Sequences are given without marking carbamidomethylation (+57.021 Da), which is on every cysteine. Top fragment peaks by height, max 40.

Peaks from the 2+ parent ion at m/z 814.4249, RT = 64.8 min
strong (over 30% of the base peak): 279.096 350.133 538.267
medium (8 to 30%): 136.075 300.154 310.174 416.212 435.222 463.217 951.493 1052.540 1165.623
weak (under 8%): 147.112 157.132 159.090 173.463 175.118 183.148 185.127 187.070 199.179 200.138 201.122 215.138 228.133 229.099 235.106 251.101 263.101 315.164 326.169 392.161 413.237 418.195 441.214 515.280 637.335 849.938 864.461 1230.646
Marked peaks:
m/z 538.27: y4
m/z 350.13: b3
m/z 279.10: b2
m/z 1052.54: y9
m/z 310.17: y2
m/z 136.08: Y immonium
m/z 1165.62: y10
m/z 463.22: b4
m/z 435.22: a4
m/z 300.15: int DAL
m/z 416.21: int ITSN
m/z 951.49: y8
m/z 229.10: int PM
m/z 637.34: y5
m/z 147.11: y1
m/z 251.10: a2
m/z 392.16: int PMY
m/z 185.13: int AL
m/z 315.16: int SNL
m/z 157.13: int AL-CO
m/z 441.21: y3
m/z 215.14: int IT
m/z 864.46: y7
m/z 413.24: int DALI
m/z 187.07: int DA
m/z 228.13: int NL
m/z 200.14: int NL-CO
Ranked matches:
1. YDALITSNLVPMYK: 0.99
PTMs: none
Elemental formula: C75H118N16O22S
Calculated mass: 1626.8327 Da
Precursor mass error: +1.5 ppm
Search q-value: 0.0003

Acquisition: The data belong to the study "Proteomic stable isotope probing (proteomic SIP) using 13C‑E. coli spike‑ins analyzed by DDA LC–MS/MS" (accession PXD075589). The sample: organism: mouse gut microbiome with Escherichia coli spike-in; material: feces peptides spiked with E. coli peptides; treatment: 13C-labeled E. coli peptide spike-in; dose: 50 atom% 13C. The proteins underwent trypsin digestion. These are HCD spectra acquired on Orbitrap Fusion.